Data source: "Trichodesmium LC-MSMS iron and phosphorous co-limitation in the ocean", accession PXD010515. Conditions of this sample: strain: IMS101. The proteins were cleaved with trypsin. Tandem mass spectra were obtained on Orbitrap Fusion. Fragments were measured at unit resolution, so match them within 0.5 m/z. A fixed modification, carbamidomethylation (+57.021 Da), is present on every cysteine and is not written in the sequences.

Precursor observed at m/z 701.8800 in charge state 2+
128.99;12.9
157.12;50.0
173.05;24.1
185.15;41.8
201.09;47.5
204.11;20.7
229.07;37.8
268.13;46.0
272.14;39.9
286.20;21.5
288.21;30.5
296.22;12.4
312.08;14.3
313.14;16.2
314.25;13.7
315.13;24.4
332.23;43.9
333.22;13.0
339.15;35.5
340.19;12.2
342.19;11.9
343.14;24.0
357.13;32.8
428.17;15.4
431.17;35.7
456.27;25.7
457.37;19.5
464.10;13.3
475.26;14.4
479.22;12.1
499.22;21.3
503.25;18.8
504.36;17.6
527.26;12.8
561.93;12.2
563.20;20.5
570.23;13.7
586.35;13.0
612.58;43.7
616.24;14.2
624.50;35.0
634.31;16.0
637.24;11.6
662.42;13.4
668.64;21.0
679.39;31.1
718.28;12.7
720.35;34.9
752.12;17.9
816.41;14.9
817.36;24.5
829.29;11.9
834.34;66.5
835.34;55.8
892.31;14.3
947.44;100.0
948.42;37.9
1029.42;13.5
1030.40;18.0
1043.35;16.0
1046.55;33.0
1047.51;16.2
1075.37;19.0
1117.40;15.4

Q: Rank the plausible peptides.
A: AITAVINSSDVQGK (99%)

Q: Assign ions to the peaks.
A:
mz,ion
204.11,y2
332.23,y3
431.17,y4
720.35,y7
834.34,y8
947.44,y9
1046.55,y10
185.15,b2
286.20,b3
357.13,b4
456.27,b5
315.13,y3-17
616.24,y6-17
816.41,y8-18
817.36,y8-17
268.13,b3-18
339.15,b4-18
157.12,a2
948.42,y9 iso1
1047.51,y10 iso1

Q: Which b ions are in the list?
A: b2, b3, b4 and b5.

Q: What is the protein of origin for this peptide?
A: Allophycocyanin, beta subunit (Tery_3649, Q10YG1), residues 4 to 17.